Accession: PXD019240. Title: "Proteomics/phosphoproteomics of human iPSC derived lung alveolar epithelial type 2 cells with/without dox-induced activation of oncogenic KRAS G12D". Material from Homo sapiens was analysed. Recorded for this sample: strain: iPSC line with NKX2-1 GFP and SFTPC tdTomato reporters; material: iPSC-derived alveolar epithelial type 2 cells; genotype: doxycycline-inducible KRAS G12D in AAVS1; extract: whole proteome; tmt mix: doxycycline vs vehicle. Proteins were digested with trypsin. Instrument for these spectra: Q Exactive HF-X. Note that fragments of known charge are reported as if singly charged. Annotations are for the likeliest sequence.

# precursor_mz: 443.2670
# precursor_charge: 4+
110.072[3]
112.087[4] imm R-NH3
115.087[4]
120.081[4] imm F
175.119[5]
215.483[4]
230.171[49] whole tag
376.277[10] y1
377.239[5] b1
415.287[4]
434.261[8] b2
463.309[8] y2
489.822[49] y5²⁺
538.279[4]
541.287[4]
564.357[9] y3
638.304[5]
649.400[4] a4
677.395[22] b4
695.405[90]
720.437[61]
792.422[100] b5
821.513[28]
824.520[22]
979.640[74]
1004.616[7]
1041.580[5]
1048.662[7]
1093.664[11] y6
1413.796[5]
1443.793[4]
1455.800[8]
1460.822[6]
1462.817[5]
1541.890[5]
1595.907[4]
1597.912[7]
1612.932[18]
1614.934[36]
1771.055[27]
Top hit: [TMT6plex]-FGSRN[Deamidated]GK[TMT6plex]TSK[TMT6plex]
P(correct): 99%
Modifications: a TMT 6/10/11-plex tag on the N-terminus, deamidation on N5, a TMT 6/10/11-plex tag on K7 and a TMT 6/10/11-plex tag on K10
Monoisotopic mass: 1769.0404 Da
Precursor mass error: -0.9 ppm
Matched intensity: 38%
From protein: Peptidyl-prolyl cis-trans isomerase A (PPIA, P62937)
Protein's organism: Homo sapiens
Neutral mass: 1769.039 Da
Residues whose order the peaks leave open: S3-R4, G6-K7